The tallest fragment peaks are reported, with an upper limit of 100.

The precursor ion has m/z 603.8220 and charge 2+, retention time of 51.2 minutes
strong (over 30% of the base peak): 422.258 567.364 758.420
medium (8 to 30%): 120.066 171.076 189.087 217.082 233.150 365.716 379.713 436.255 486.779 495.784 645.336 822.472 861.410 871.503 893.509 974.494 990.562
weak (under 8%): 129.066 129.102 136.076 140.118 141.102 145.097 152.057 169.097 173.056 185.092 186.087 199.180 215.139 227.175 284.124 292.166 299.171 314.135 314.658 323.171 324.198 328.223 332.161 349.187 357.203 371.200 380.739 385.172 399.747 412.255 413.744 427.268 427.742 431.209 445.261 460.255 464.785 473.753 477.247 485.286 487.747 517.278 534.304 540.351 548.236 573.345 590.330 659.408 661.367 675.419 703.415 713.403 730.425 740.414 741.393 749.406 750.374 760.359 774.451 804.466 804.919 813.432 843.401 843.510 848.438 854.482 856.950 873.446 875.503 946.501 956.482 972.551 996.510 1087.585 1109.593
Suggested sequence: TDPAYKGQILT
P(correct): 99%
Molecular formula: C54H87N13O18
Monoisotopic mass: 1205.6292 Da
Share of listed intensity explained: 38%
Bond coverage: 7 of 10
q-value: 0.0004
Protein: Carbamoyl-phosphate synthase [ammonia], mitochondrial (CPS1, P31327)
Neutral mass: 1205.629 Da
Residues the ladder does not order: T1-D2, K6-Q8
Fragment assignments: 120.066: y1; 233.150: y2; 659.408: y6; 822.472: y7; 893.509: y8; 990.562: y9; 495.784: y9^2+; 217.082: b2; 314.135: b3; 385.172: b4; 548.236: b5; 861.410: b8; 431.209: b8^2+; 974.494: b9; 487.747: b9^2+; 1087.585: b10; 215.139: y2-18; 328.223: y3-18; 804.466: y7-18; 875.503: y8-18; 972.551: y9-18; 486.779: y9-18^2+; 843.401: b8-18; 956.482: b9-18; 189.087: a2; 946.501: a9; 284.124: internal-DPA; 299.171: internal-GQI; 332.161: internal-PAY; 349.187: internal-YKG; 412.255: internal-GQIL; 427.268: internal-KGQI; 460.255: internal-PAYK; 477.247: internal-YKGQ; 517.278: internal-PAYKG; 645.336: internal-PAYKGQ; 136.076: imm. Y

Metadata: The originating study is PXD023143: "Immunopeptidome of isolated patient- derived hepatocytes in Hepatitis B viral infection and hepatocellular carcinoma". Species of origin: Homo sapiens. Sample conditions: extract: HLA-I bound peptides (immunoprecipitation). The workflow contained no protease digestion step. Note that the data were acquired on Orbitrap Fusion Lumos with HCD fragmentation.